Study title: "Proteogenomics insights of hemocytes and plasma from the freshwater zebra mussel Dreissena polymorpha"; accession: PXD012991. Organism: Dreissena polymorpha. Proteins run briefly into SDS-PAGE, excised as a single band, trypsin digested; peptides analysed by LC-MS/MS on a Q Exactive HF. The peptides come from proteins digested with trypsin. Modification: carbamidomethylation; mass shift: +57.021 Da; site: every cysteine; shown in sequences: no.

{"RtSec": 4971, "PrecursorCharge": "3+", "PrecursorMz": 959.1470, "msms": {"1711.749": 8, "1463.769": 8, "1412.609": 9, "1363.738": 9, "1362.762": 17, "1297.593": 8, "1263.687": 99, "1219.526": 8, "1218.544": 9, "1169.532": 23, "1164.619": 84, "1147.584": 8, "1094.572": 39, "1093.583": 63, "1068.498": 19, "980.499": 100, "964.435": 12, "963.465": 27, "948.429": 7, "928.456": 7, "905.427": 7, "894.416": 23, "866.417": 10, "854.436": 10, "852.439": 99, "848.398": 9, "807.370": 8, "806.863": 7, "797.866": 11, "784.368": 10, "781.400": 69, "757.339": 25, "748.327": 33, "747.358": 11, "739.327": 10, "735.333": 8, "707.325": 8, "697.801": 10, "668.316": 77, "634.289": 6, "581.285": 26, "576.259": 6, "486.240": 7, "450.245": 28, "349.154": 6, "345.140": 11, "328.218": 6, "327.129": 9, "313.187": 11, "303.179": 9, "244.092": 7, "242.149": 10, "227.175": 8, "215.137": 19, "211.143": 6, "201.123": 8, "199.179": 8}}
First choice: QRNSFGGFSSTQDTVVALQALSMFGAR
Confidence in the match: 0.99
Calculated monoisotopic mass: 2874.4083 Da | Matched intensity: 81% | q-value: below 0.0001 | Species: Dreissena polymorpha | Residues the ladder does not order: Q1-S4, F5-G7, G25-R27
Fragment assignments: 201.123 -> int TV, 242.149 -> int LQ, 244.092 -> int QD, 303.179 -> y3, 313.187 -> int ALQ, 327.129 -> int TQD-H2O, 345.140 -> int TQD, 450.245 -> y4, 486.240 -> b4, 576.259 -> b11-H2O^2, 581.285 -> y5, 668.316 -> y6, 697.801 -> b13-H2O^2, 747.358 -> b7, 748.327 -> b14-H2O^2, 757.339 -> b14^2, 781.400 -> y7, 797.866 -> b15-H2O^2, 806.863 -> b15^2, 807.370 -> b15^2+i, 852.439 -> y8, 894.416 -> b8, 963.465 -> y9-NH3, 964.435 -> b9-NH3, 980.499 -> y9, 1068.498 -> b10, 1093.583 -> y10, 1147.584 -> y11-NH3, 1164.619 -> y11, 1169.532 -> b11, 1263.687 -> y12, 1297.593 -> b12, 1362.762 -> y13, 1412.609 -> b13